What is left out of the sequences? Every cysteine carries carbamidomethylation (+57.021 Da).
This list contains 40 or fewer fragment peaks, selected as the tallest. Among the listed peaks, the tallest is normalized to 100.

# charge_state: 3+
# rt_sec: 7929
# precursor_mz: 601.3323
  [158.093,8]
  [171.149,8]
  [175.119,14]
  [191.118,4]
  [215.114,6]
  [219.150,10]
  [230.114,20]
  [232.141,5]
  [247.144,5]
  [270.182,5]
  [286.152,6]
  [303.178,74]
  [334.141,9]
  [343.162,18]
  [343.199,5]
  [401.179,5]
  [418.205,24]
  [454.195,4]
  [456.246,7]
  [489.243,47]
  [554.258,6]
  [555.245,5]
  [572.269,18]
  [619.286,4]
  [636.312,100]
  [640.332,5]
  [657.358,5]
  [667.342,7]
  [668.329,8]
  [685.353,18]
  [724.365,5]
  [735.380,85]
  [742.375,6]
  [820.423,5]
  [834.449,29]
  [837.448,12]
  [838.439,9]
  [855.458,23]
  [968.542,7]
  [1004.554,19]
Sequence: TQLNDIIGLVVFADAGR
Probability: 50%
Runners-up: TQLNDIIGIVVFADAGR, probability 50%
I/L variants: identical fragment masses.
Precursor neutral mass: 1800.975 Da
What each peak is (best match):
- y1-NH3, 158.093
- y1, 175.119
- y2-NH3, 215.114
- internal VF-CO, 219.150
- b2, 230.114
- y2, 232.141
- internal VF, 247.144
- internal GLV, 270.182
- y3-NH3, 286.152
- y3, 303.178
- internal FAD, 334.141
- internal LND, 343.162
- b3, 343.199
- y4-NH3, 401.179
- y4, 418.205
- internal LNDI, 456.246
- y5, 489.243
- b5-H2O, 554.258
- b5-NH3, 555.245
- b5, 572.269
- y6-NH3, 619.286
- y6, 636.312
- a6, 657.358
- b6-H2O, 667.342
- b6-NH3, 668.329
- b6, 685.353
- y7, 735.380
- y8, 834.449
- b8-H2O, 837.448
- b8-NH3, 838.439
- b8, 855.458
- b9, 968.542
- y10, 1004.554

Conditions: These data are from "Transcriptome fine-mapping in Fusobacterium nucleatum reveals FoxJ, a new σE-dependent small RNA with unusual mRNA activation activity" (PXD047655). The sample analysed here came from Fusobacterium nucleatum subsp. nucleatum ATCC 23726. Conditions of this sample: strain: ATCC 23726; material: cells; genome: NZ_CP028109.1. enzyme=trypsin. Instrument and fragmentation method: Orbitrap Fusion, HCD.